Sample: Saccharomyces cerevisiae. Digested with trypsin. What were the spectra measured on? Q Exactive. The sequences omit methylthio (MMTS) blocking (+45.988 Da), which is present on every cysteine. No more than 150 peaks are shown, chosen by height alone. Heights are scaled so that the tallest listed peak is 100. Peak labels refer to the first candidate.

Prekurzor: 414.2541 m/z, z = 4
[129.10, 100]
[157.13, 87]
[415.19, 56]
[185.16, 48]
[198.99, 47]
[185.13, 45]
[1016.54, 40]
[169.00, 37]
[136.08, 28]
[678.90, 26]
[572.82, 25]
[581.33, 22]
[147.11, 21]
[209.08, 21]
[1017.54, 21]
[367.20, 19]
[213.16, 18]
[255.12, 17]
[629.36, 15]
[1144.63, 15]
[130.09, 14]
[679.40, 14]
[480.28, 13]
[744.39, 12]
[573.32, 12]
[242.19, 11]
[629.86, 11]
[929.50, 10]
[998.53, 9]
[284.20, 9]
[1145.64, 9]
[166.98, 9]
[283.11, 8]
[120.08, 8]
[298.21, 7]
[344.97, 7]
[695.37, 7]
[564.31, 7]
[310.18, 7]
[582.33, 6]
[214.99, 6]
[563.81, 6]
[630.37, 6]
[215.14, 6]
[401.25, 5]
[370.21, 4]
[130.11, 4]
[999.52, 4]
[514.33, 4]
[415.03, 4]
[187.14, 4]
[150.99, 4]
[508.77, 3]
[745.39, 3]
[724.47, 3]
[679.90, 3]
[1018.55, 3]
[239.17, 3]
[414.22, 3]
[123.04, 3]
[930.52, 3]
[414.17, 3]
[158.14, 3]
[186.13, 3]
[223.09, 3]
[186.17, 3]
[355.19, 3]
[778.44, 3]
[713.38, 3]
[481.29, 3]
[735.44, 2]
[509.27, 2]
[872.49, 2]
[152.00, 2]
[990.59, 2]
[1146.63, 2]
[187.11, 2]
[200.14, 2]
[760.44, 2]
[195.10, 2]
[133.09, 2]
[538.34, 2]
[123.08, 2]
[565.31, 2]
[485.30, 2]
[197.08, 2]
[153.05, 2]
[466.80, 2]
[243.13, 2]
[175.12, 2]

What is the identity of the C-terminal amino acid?
Lysine, K.

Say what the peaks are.
147.11 y1
310.18 y2
367.20 y3
480.28 y4
581.33 y5
744.39 y6
872.49 y7
929.50 y8
1016.54 y9
508.77 y9++
1144.63 y10
572.82 y10++
629.36 y11++
678.90 y12++
735.44 y13++
185.13 b2
298.21 b3
129.10 y1-H2O
130.09 y1-NH3
998.53 y9-H2O
563.81 y10-H2O++
157.13 a2
185.16 int LV-CO
187.14 int TL-CO
213.16 int LV
215.14 int TL
242.19 int IK
284.20 int ALV
136.08 imm(Y)
130.11 y1-H2O M+1
158.14 a2 M+1
186.13 b2 M+1
186.17 int LV-CO M+1
481.29 y4 M+1
509.27 y9++ M+1
564.31 y10-H2O++ M+1
573.32 y10++ M+1
582.33 y5 M+1
629.86 y11++ M+1
630.37 y11++ M+2
679.40 y12++ M+1
679.90 y12++ M+2
745.39 y6 M+1
930.52 y8 M+1
999.52 y9-H2O M+1
1017.54 y9 M+1
1018.55 y9 M+2
1145.64 y10 M+1

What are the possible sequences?
LALVIKSGKYTLGYK
Assignment confidence: 0.99